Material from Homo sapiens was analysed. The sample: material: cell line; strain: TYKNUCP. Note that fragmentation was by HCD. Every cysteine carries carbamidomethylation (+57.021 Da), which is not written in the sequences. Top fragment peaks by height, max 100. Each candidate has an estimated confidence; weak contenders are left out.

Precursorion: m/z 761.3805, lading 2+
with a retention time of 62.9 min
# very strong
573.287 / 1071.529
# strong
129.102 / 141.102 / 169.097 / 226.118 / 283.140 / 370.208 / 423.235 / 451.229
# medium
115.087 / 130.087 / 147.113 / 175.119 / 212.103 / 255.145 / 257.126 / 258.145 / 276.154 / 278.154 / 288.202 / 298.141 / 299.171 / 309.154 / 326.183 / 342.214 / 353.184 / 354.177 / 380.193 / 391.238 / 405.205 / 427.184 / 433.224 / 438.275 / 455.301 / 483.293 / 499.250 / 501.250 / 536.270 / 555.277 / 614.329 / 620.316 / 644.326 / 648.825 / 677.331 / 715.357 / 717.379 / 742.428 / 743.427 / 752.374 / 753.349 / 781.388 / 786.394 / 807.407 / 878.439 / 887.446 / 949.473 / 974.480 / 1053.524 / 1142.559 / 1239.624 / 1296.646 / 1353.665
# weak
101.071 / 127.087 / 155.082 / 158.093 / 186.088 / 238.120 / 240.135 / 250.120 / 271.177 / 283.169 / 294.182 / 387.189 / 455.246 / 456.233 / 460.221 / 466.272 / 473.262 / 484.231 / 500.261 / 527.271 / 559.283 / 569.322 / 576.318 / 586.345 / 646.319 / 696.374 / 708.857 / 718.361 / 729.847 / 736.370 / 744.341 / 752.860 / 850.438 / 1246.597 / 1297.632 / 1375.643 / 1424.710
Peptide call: PAGGPAPSTAAAPAEEK
Conf.: confident
Formula: C65H104N18O24
Calculated monoisotopic mass: 1520.7471 Da
Cleavages seen: 14 of 16
Protein: Large ribosomal subunit protein P1 (RPLP1, P05386)
Species: Homo sapiens
Precursor neutral mass: 1520.746 Da
Stretches of unproven order: P13-E15
Explained peaks: y1 147.113, y2 276.154, y5 573.287, y6 644.326, y7 715.357, y8 786.394, y9 887.446, y10 974.480, y11 1071.529, y11 2+ 536.270, y12 1142.559, y13 1239.624, y13 2+ 620.316, y14 1296.646, y14 2+ 648.825, y15 1353.665, y15 2+ 677.331, y16 1424.710, b2 169.097, b3 226.118, b4 283.140, b5 380.193, b6 451.229, b9 736.370, b10 807.407, b11 878.439, b12 949.473, b15 1246.597, b16 1375.643, y1-H2O 129.102, y1-NH3 130.087, y2-H2O 258.145, y3-H2O 387.189, y5-H2O 555.277, y11-H2O 1053.524, y11-H2O 2+ 527.271, b6-H2O 433.224, b9-H2O 718.361, a2 141.102, a4 255.145, a6 423.235, a11 850.438, precursor-H2O 2+ 752.374, precursor-NH3 2+ 752.860, int GP-CO 127.087, int GP 155.082, int AGG 186.088, int GGP 212.103, int AAP 240.135, int PAE 298.141, int PAPS 353.184, int PAEE 427.184, int PSTAAA 499.250